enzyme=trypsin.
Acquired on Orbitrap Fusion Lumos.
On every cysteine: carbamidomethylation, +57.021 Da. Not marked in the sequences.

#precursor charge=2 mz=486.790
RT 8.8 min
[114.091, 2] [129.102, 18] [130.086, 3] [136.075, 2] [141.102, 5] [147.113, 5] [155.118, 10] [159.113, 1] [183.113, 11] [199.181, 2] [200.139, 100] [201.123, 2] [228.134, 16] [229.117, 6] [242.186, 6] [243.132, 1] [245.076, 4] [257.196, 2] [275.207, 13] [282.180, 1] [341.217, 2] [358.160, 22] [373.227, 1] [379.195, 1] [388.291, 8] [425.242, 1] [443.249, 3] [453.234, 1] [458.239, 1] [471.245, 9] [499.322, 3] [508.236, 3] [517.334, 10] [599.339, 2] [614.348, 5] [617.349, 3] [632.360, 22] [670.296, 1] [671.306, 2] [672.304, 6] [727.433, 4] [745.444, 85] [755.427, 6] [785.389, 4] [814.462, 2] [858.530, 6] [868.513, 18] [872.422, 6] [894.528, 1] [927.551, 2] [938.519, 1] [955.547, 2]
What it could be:
1. NILDELKK (tentative, 50%)
2. NILDEIKK (tentative, 50%)
The I/L forms fit the peaks equally well.
Precursor neutral mass: 971.565 Da
Peak annotations (best match):
129.102,y1-H2O
130.086,y1-NH3
147.113,y1
200.139,a2
201.123,internal LD-CO
228.134,b2
229.117,internal LD
242.186,internal LK
243.132,internal EL
245.076,internal DE
257.196,y2-H2O
275.207,y2
341.217,b3
358.160,internal LDE
373.227,y6^2
388.291,y3
471.245,internal ILDE
499.322,y4-H2O
517.334,y4
614.348,y5-H2O
632.360,y5
727.433,y6-H2O
745.444,y6
858.530,y7